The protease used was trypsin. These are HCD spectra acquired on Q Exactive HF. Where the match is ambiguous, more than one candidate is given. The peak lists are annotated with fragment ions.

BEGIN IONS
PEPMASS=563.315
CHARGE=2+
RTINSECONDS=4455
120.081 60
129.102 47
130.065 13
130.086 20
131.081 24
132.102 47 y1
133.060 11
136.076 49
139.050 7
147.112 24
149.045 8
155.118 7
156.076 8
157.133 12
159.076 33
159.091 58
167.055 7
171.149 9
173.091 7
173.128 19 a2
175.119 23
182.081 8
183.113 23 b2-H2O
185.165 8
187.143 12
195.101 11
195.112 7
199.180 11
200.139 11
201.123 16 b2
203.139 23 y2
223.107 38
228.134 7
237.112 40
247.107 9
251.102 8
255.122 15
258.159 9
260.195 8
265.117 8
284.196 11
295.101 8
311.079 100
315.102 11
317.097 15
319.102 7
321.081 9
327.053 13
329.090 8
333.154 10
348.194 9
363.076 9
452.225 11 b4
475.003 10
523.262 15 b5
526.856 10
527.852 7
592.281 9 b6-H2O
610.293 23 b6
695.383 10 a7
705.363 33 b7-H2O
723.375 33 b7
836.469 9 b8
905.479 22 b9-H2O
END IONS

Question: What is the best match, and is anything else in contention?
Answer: SINHASLISAL - high

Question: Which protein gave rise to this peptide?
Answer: Exportin-6 (XPO6, Q96QU8), residues 748 to 758.